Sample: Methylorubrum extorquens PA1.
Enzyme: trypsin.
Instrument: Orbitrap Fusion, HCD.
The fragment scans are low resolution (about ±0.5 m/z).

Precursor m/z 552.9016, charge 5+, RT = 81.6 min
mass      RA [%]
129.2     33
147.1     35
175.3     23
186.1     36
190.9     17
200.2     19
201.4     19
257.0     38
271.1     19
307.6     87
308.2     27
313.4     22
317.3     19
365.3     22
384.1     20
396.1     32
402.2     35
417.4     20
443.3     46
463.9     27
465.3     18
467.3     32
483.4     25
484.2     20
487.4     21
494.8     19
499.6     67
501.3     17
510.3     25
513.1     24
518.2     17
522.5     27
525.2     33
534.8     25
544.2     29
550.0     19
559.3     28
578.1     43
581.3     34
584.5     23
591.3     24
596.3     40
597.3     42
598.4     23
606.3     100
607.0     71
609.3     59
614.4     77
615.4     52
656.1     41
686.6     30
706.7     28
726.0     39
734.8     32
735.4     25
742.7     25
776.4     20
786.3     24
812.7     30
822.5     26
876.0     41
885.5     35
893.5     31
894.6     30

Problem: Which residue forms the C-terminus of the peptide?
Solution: It is arginine (R).

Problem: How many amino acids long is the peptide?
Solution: 32 amino acid residues.

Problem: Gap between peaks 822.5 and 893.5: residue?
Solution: The gap amounts to 71.0; the matching residue is alanine (A) at residue mass 71.0.

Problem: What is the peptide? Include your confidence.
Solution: AAGPVGGVVGGAVGAATGTVGGVLGVDPDARR [99%]

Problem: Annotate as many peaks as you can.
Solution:
mz,ion
175.3,y1
200.2,b3
365.3,y6²⁺
384.1,y3-H2O
396.1,b5
402.2,y3
510.3,b7
591.3,b8-H2O
596.3,b16²⁺
609.3,b8
614.4,y5
656.1,y13²⁺
726.0,b19²⁺
822.5,b11
885.5,y8
893.5,b12